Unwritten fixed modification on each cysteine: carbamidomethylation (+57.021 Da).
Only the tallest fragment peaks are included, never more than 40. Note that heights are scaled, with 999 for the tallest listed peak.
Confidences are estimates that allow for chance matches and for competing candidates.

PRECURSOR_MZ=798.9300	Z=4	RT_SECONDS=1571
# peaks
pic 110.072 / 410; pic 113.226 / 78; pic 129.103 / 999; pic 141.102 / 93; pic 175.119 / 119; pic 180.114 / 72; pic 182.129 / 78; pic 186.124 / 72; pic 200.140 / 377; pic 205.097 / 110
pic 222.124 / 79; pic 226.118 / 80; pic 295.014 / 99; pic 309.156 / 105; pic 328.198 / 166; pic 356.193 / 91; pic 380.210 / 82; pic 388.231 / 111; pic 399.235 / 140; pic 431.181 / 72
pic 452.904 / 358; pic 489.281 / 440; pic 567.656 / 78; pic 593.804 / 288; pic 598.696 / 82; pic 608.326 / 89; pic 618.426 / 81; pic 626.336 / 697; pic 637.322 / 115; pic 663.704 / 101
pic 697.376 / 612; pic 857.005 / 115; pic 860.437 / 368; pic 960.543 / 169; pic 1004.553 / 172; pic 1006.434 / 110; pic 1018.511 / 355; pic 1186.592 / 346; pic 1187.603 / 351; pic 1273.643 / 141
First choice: AKQAGKSVGVVTTTRVQHASPAGTYAHTVNR (high, 90%)
Molecular formula: C136H226N46O43
Mass error: -0.1 ppm
Explained intensity: 65%
Bond coverage: 12 of 30
Order not fixed by the main ion series: A1-K2, G5-A19, P21-A22, G23-T24, V29-N30
Peaks accounted for:
175.119 → y1 +R
388.231 → y3 +VN
489.281 → y4 +T
626.336 → y5 +H
697.376 → y6 +A
860.437 → y7 +Y
1018.511 → y9 +GT
1186.592 → y11 +PA
593.804 → y11²⁺
1273.643 → y12 +S
637.322 → y12²⁺
200.140 → b2 +AK
328.198 → b3 +Q
399.235 → b4 +A
960.543 → b19²⁺
608.326 → y5-H2O
182.129 → b2-H2O
186.124 → internal GK
226.118 → internal PAG
110.072 → imm(H)
1187.603 → y11+i

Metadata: The sample comes from Homo sapiens. The protein sample was treated with trypsin for digestion. These are HCD spectra.